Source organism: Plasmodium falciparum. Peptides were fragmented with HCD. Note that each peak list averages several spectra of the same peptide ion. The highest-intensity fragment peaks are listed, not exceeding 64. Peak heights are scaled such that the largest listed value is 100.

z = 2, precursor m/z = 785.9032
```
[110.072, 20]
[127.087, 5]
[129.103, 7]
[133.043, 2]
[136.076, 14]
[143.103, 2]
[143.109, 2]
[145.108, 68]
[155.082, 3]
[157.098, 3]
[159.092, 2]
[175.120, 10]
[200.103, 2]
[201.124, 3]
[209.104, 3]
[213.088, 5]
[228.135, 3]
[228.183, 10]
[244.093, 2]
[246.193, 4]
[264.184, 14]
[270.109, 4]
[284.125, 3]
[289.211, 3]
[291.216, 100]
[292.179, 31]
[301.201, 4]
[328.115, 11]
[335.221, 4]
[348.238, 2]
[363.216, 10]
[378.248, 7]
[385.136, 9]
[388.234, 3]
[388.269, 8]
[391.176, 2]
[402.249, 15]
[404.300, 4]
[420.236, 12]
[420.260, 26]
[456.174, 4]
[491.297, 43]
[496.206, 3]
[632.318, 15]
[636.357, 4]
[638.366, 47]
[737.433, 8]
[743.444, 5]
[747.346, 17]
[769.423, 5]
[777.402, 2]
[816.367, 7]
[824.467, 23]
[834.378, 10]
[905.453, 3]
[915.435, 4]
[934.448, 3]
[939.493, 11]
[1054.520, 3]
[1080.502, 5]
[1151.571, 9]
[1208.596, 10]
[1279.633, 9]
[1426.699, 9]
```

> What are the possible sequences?
1) (itraq4)-FAGPDDSVFAEK(itraq4), probability 0.99

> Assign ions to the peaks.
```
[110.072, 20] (n/a)
[127.087, 5] (int. GP-CO)
[129.103, 7] (n/a)
[133.043, 2] (n/a)
[136.076, 14] (n/a)
[143.103, 2] (n/a)
[143.109, 2] (n/a)
[145.108, 68] (tag ion)
[155.082, 3] (int. GP)
[157.098, 3] (n/a)
[159.092, 2] (n/a)
[175.120, 10] (n/a)
[200.103, 2] (n/a)
[201.124, 3] (n/a)
[209.104, 3] (n/a)
[213.088, 5] (int. PD)
[228.135, 3] (n/a)
[228.183, 10] (n/a)
[244.093, 2] (n/a)
[246.193, 4] (n/a)
[264.184, 14] (a(1))
[270.109, 4] (int. GPD)
[284.125, 3] (n/a)
[289.211, 3] (n/a)
[291.216, 100] (y(1))
[292.179, 31] (b(1))
[301.201, 4] (n/a)
[328.115, 11] (int. PDD)
[335.221, 4] (a(2))
[348.238, 2] (n/a)
[363.216, 10] (b(2))
[378.248, 7] (n/a)
[385.136, 9] (int. GPDD)
[388.234, 3] (n/a)
[388.269, 8] (n/a)
[391.176, 2] (n/a)
[402.249, 15] (y(2)-H2O)
[404.300, 4] (n/a)
[420.236, 12] (b(3))
[420.260, 26] (y(2))
[456.174, 4] (n/a)
[491.297, 43] (y(3))
[496.206, 3] (n/a)
[632.318, 15] (b(5))
[636.357, 4] (n/a)
[638.366, 47] (y(4))
[737.433, 8] (y(5))
[743.444, 5] (n/a)
[747.346, 17] (b(6))
[769.423, 5] (n/a)
[777.402, 2] (n/a)
[816.367, 7] (b(7)-H2O)
[824.467, 23] (y(6))
[834.378, 10] (b(7))
[905.453, 3] (n/a)
[915.435, 4] (b(8)-H2O)
[934.448, 3] (n/a)
[939.493, 11] (y(7))
[1054.520, 3] (y(8))
[1080.502, 5] (n/a)
[1151.571, 9] (n/a)
[1208.596, 10] (y(10))
[1279.633, 9] (y(11))
[1426.699, 9] (n/a)
```

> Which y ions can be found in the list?
y1, y2, y3, y4, y5, y6, y7, y8, y10 and y11.

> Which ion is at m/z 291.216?
m/z 291.216 is identified as y(1), representing the last residue (K), charge 1+.

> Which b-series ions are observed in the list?
b1, b2, b3, b5, b6 and b7.